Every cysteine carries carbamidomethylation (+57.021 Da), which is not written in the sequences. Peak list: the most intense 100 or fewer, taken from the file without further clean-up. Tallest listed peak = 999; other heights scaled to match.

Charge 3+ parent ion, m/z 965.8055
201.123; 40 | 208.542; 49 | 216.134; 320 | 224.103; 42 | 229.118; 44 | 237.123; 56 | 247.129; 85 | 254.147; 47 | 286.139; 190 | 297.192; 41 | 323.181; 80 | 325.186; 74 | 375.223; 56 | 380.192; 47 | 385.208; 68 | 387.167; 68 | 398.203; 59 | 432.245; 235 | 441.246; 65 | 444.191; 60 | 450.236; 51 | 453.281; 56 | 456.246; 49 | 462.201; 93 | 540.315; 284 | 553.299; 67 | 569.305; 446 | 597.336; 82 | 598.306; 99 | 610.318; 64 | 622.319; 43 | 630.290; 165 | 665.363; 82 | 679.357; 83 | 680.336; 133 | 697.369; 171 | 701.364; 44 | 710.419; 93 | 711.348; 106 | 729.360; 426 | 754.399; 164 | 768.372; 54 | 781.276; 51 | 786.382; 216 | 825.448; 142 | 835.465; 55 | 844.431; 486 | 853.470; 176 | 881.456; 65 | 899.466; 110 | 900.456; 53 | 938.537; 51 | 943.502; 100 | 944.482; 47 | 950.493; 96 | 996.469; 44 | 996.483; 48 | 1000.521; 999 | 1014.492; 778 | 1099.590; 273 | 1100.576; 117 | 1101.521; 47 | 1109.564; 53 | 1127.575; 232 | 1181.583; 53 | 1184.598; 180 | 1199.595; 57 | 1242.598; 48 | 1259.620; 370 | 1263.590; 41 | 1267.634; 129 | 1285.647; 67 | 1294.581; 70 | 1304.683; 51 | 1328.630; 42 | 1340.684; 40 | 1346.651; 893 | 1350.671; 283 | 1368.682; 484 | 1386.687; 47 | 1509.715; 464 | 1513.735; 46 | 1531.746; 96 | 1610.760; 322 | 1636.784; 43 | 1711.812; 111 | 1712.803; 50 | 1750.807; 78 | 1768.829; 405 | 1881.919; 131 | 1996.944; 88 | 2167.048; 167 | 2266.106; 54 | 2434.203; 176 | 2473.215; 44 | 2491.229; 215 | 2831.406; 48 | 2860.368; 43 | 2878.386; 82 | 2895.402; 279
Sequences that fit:
- [Acetyl]-M[Oxidation]SKGPAVGIDLGTTYSCVGVFQHGKVE: 99%
Molecular formula: C126H199N33O41S2
Matched intensity: 80%
Bonds covered: 22 of 26
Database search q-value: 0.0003
Protein match: Heat shock cognate 71 kDa protein (HSPA8, P11142)
Protein positions: 1-27
Taxon: Homo sapiens
What each peak is: y2 at 247.13; y3 at 375.22; y4 at 432.25; y5 at 569.31; y6 at 697.37; y7 at 844.43; y8 at 943.50; y9 at 1000.52; y10 at 1099.59; y11 at 1259.62; y12 at 1346.65; y13 at 1509.72; y14 at 1610.76; y15 at 1711.81; y16 at 1768.83; y17 at 1881.92; y18 at 1996.94; y20 at 2167.05; y21 at 2266.11; y23 at 2434.20; y24 at 2491.23; b4 at 462.20; b6 at 630.29; b7 at 729.36; b8 at 786.38; b9 at 899.47; b9++ at 450.24; b10 at 1014.49; b11 at 1127.58; b12 at 1184.60; b13 at 1285.65; b14 at 1386.69; b16 at 1636.78; y2-H2O at 229.12; y6-H2O at 679.36; y6-NH3 at 680.34; y11-NH3 at 1242.60; y12-H2O at 1328.63; y16-H2O at 1750.81; y24-H2O at 2473.22; b3-H2O at 387.17; b4-CH4SO at 398.20; b4-H2O at 444.19; b7-CH4SO at 665.36; b7-H2O at 711.35; b8-H2O at 768.37; b9-CH4SO at 835.47; b9-H2O at 881.46; b10-CH4SO at 950.49; b10-H2O at 996.48; b11-H2O at 1109.56; b13-H2O at 1267.63; b14-H2O at 1368.68; b15-H2O at 1531.75; a7 at 701.36; precursor at 2895.40; int. SK at 216.13; int. GID at 286.14; int. HGK at 323.18; int. GPAV at 325.19; int. VGID at 385.21; int. PAVGID at 553.30; y15 M+1 at 1712.80

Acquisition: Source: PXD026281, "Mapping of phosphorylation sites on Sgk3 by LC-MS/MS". In terms of species, the sample is from Homo sapiens. Experimental condition: strain: HEK 293T cells (expression host); material: purified recombinant Sgk3 protein; extract: GluC digest. enzyme=Glu-C. The instrument used was Q Exactive. The peak lists were processed by MaxQuant, which moves fragments of known charge to their 1+ m/z.